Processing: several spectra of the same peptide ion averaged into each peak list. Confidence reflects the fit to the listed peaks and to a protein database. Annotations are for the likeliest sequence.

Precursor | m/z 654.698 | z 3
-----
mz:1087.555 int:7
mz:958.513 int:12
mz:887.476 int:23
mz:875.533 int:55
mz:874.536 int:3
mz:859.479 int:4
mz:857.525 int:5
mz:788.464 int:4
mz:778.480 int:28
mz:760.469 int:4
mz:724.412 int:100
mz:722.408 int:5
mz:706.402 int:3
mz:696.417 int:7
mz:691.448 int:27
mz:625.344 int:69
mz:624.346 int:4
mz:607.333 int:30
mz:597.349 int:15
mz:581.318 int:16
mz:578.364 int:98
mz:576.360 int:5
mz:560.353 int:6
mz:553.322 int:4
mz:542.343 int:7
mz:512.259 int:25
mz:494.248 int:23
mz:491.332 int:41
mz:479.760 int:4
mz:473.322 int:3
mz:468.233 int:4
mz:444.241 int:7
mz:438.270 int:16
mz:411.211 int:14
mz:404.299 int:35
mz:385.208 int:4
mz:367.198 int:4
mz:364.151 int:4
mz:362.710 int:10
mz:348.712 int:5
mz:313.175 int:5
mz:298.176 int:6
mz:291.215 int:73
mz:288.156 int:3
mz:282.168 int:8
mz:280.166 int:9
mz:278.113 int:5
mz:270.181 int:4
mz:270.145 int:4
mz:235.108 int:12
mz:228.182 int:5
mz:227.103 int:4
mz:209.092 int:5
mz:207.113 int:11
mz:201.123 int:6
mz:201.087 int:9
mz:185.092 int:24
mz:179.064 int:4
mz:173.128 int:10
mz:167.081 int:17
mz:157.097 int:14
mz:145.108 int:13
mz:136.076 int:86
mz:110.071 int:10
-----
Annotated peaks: 291.215 y_1 +K[+144.1021] | 404.299 y_2 +L | 491.332 y_3 +S | 578.364 y_4 +S | 691.448 y_5 +I | 778.480 y_6 +S | 875.533 y_7 +P | 438.270 y_7²⁺ | 282.168 b_1 +[+144.1021]-H | 411.211 b_2 +E | 512.259 b_3 +T | 625.344 b_4 +L | 313.175 b_4²⁺ | 724.412 b_5 +V | 362.710 b_5²⁺ | 887.476 b_6 +Y | 444.241 b_6²⁺ | 958.513 b_7 +A | 479.760 b_7²⁺ | 1087.555 b_8 +E | 473.322 y_3-H2O | 560.353 y_4-H2O | 760.469 y_6-H2O | 857.525 y_7-H2O | 494.248 b_3-H2O | 607.333 b_4-H2O | 706.402 b_5-H2O | 597.349 a_4 | 696.417 a_5 | 859.479 a_6 | 157.097 internal PS-CO | 167.081 internal PS-H2O | 173.128 internal SI-CO | 185.092 internal PS | 201.087 internal AE | 201.123 internal SI | 207.113 internal YA-CO | 209.092 internal EP-H2O | 227.103 internal EP | 235.108 internal YA | 270.145 internal SIS-H2O | 280.166 internal PSI-H2O | 288.156 internal SIS | 298.176 internal PSI | 364.151 internal YAE | 385.208 internal PSIS | 110.071 imm. H | 136.076 imm. Y | 145.108 intact tag
Leading candidate: [+144.1021]-HETLVYAEPSISSLK[+144.1021], probability 99%
PTMs: an iTRAQ 4-plex tag on the N-terminus and an iTRAQ 4-plex tag on K15
Elemental formula: C83[13C]6H144N20[15N]2O27
Backbone bonds with an ion: 14 of 14
Order not shown by the fragments: none

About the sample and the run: Organism of origin: Plasmodium falciparum. These are HCD spectra.